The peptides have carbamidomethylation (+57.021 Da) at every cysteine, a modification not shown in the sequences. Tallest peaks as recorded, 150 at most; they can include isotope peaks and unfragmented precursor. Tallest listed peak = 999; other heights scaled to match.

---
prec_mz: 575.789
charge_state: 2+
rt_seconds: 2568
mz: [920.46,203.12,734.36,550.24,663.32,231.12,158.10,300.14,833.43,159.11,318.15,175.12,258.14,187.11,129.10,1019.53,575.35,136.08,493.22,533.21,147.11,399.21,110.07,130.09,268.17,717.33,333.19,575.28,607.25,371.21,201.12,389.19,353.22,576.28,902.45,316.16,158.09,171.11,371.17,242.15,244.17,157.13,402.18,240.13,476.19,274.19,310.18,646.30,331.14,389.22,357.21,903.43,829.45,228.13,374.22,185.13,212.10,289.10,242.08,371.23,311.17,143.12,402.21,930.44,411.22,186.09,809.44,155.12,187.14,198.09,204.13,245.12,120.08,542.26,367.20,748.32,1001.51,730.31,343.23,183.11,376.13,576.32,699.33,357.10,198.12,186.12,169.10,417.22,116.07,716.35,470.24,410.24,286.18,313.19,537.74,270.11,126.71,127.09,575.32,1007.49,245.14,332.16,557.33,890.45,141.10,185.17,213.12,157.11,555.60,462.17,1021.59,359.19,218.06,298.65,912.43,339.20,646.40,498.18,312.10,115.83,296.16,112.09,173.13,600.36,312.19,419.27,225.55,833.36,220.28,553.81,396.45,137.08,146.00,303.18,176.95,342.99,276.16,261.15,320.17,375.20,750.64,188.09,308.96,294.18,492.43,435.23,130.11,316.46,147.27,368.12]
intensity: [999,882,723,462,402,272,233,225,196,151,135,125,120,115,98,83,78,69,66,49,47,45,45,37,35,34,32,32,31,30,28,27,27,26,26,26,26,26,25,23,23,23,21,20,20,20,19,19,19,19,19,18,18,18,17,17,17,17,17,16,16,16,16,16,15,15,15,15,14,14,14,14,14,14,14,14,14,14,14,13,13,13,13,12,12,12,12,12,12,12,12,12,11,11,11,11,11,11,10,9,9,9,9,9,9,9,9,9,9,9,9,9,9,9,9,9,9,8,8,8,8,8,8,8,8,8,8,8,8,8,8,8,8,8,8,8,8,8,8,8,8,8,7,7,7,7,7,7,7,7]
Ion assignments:
y1: 175.12
y3: 333.19
y4: 493.22
y5: 550.24
y6: 663.32
y6(2+): 332.16
y7: 734.36
y8: 833.43
y9: 920.46
y10: 1019.53
b2: 231.12
b3: 318.15
b4: 417.22
y1-18: 157.11
y1-17: 158.09
y2-17: 245.12
y3-17: 316.16
y4-17: 476.19
y5-17: 533.21
y6-17: 646.30
y7-18: 716.35
y7-17: 717.33
y9-18: 902.45
y9-17: 903.43
y10-18: 1001.51
b3-18: 300.14
b4-18: 399.21
b5-18: 470.24
a2: 203.12
a4: 389.22
int. VA-28: 143.12
int. AL-28: 157.13
int. VS-28: 159.11
int. VS-18: 169.10
int. VA: 171.11
int. AL: 185.13
int. VS: 187.11
int. GC: 218.06
int. SVA-18: 240.13
int. ALG: 242.15
int. SVA: 258.14
int. VSV-18: 268.17
int. VSV: 286.18
int. GCA: 289.10
int. LGC: 331.14
int. VSVA: 357.21
int. SVAL: 371.23
int. GCAS: 376.13
int. ALGC: 402.18
imm(R-17): 112.09
ID: MVSVALGCASR
Confidence: 0.99
Chemical formula: C46H83N15O15S2 | Monoisotopic mass: 1149.5634 Da | Stretches of unproven order: A9-S10

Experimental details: Source species: Homo sapiens. Conditions of this sample: clinical group: histologically normal; time: adult; material: testis; extract: basic reversed-phase peptide fractionation; method: basic reversed-phase fractionation, LTQ Orbitrap Elite; fraction: 19. Ion dissociation was performed by HCD.